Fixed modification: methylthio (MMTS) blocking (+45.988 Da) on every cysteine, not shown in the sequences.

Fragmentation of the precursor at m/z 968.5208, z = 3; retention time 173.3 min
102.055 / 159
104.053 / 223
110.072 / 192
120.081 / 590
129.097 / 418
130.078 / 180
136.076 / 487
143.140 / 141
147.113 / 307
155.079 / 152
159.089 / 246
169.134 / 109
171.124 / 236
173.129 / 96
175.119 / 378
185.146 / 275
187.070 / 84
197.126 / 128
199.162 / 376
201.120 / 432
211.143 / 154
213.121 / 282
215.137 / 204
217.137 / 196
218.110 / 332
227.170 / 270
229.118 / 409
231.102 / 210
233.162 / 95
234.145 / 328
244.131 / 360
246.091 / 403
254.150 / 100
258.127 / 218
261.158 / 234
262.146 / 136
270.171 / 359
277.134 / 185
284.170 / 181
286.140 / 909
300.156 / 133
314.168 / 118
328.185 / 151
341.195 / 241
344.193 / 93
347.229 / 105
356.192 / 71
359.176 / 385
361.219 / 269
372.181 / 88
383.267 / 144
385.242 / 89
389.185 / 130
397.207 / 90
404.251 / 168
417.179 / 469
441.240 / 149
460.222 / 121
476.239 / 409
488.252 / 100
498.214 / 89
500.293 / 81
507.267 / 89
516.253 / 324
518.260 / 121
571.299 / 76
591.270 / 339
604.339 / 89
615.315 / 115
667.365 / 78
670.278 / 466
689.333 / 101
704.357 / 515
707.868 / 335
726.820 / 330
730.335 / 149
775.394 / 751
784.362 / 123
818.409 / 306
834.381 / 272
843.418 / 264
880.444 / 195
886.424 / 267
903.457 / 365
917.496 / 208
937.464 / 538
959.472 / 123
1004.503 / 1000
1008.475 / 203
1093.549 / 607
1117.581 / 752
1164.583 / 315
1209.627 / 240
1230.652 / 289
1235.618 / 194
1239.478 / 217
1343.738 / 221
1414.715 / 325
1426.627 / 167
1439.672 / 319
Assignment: DLGMVVDLIFLNTELLLTQALDDVSR
Assignment confidence: 0.99
Calculated mass: 2902.5362 Da | Mass error: +1.5 ppm | Intensity explained: 42% | Bonds covered: 19 of 25 | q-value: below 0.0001 | Source protein: Nuclear receptor coactivator 5 (NCOA5, A0A8V0YKC6) | Residues: 367-392 | Taxon: Gallus gallus
Matched peaks: 175.119 [y1], 262.146 [y2], 361.219 [y3], 476.239 [y4], 591.270 [y5], 704.357 [y6], 775.394 [y7], 903.457 [y8], 1004.503 [y9], 1117.581 [y10], 1230.652 [y11], 1343.738 [y12], 229.118 [b2], 286.140 [b3], 417.179 [b4], 516.253 [b5], 615.315 [b6], 730.335 [b7], 843.418 [b8], 344.193 [y3-17], 886.424 [y8-17], 1414.715 [b13-17], 201.120 [a2], 389.185 [a4], 488.252 [a5], 300.156 [int. ALD], 314.168 [int. VVD], 328.185 [int. VDL], 102.055 [imm E], 104.053 [imm M], 120.081 [imm F]

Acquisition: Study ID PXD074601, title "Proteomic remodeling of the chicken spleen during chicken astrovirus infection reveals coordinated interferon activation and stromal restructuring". Origin (species): Gallus gallus. Experimental condition: strain: specific-pathogen-free White Leghorn; material: spleen; time: 4 days post-infection. Proteins were proteolysed with trypsin. Source instrument: Q Exactive.